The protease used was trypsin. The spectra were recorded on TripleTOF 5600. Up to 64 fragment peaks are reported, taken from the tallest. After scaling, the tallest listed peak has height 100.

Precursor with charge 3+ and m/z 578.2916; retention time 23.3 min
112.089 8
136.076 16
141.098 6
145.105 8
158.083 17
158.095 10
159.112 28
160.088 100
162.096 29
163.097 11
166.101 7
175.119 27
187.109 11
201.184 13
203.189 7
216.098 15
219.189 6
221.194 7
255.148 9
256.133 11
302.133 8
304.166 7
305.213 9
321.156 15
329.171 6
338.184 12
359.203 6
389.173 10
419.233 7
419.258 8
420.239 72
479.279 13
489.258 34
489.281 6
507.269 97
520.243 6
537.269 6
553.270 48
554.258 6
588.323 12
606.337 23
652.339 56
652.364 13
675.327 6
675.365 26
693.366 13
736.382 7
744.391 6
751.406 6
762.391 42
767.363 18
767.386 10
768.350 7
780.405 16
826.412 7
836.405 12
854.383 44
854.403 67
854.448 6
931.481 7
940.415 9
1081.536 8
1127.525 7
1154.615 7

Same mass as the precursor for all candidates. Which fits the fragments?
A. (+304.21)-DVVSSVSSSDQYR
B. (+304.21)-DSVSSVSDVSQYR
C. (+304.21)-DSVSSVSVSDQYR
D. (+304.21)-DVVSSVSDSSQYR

(+304.21)-DSVSSVSDVSQYR, labeled B.

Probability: 99%
Fragment assignments: 175.119 (y1), 338.184 (y2), 553.270 (y4), 652.339 (y5), 767.363 (y6), 854.403 (y7), 1127.525 (y10), 420.239 (b1), 507.269 (b2), 606.337 (b3), 693.366 (b4), 780.405 (b5), 1081.536 (b8), 158.095 (y1-NH3), 321.156 (y2-NH3), 489.258 (b2-H2O), 588.323 (b3-H2O), 675.365 (b4-H2O), 762.391 (b5-H2O), 479.279 (a2), 216.098 (int(SQ)), 302.133 (int(VSD)), 136.076 (immonium Y), 305.213 (tag ion)